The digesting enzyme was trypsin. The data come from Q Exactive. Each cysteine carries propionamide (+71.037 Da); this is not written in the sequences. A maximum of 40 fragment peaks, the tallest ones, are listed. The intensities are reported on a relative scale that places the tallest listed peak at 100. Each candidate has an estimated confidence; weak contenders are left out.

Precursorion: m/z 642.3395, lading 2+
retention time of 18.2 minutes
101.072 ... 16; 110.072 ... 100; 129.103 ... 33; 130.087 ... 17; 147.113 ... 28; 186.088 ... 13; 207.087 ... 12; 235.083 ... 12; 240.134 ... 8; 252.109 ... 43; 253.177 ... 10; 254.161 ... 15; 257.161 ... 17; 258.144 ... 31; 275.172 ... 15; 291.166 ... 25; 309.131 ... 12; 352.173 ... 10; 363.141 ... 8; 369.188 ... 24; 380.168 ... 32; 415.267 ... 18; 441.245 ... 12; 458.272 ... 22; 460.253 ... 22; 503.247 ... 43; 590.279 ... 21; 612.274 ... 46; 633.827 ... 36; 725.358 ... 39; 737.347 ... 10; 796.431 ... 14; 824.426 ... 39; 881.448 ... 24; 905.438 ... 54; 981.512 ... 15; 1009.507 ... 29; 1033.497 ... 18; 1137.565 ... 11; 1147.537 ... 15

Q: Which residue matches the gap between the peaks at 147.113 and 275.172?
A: It works out to 128.059, which fits glutamine (Q) (residue mass 128.059).

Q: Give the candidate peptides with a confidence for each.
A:
1. RPDAGDIVGQQK (near certain, 99%)

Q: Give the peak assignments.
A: 147.113: y1 | 275.172: y2 | 460.253: y4 | 254.161: b2 | 369.188: b3 | 612.274: b6 | 725.358: b7 | 824.426: b8 | 881.448: b9 | 1009.507: b10 | 1137.565: b11 | 129.103: y1-H2O | 130.087: y1-NH3 | 257.161: y2-H2O | 258.144: y2-NH3 | 796.431: a8 | 981.512: a10 | 633.827: precursor-NH3 2+ | 101.072: imm(Q)
Likely co-fragmented peptide: HNGAPAFSPDGSK, 2+, precursor 642.80. Ions: 252.109: b2 | 291.166: y3 | 309.131: b3 | 380.168: b4 | 503.247: y5 | 590.279: y6 | 737.347: y7 | 905.438: y9 | 1033.497: y11 | 1147.537: y12